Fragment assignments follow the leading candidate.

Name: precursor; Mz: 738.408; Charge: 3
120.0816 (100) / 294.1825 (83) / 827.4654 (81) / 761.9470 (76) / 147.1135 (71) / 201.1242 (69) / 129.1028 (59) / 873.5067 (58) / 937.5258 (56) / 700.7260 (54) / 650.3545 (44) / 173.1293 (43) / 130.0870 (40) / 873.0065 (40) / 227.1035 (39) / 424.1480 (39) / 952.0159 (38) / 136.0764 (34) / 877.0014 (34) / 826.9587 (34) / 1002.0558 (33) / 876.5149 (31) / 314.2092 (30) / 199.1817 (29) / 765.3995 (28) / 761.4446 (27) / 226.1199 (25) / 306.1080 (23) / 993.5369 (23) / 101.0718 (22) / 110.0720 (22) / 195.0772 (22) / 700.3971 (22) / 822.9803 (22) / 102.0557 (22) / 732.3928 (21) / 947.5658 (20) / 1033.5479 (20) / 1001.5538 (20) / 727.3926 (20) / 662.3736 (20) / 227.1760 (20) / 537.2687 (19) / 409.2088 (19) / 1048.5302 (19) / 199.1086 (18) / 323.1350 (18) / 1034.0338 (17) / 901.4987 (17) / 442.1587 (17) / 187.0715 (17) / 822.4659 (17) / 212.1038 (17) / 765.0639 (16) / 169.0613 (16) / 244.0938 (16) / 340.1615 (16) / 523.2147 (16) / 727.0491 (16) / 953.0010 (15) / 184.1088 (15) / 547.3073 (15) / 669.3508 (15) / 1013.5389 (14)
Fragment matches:
y1 +K 147.1135
y2 +F 294.1825
y3 +D 409.2088
y4 +Q 537.2687
y5 +I 650.3545
y7 +LI 876.5149
y8 +A 947.5658
y16^2 873.0065
y17^2 +E 937.5258
y18^2 +Q 1001.5538
b2 +NP 212.1038
b3 +Q 340.1615
b13^2 669.3508
y1-H2O 129.1028
y1-NH3 130.0870
b2-NH3 195.0772
b3-NH3 323.1350
b18-NH3^2 952.0159
a2 184.1088
p-H2O^3 732.3928
imm(Q) 101.0718
imm(E) 102.0557
imm(F) 120.0816
y16^2 iso1 873.5067
y18^2 iso1 1002.0558
Best candidate: NPQETAERVGLAALIIQDFK
Assignment confidence: high
Elemental formula: C98H161N27O31
Intensity explained: 45%
Bonds covered: 10 of 19
Source protein: Probable arginine--tRNA ligase, mitochondrial (RARS2, Q5T160)
Protein positions: 419-438
Organism: Homo sapiens
Neutral mass: 2212.202 Da
Residues the ladder does not order: N1-P2, T5-A12

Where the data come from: The sample was taken from Homo sapiens. Recorded for this sample: method: Q Exactive, LC-MS/MS. The protease here was trypsin. Spectra were acquired by HCD fragmentation.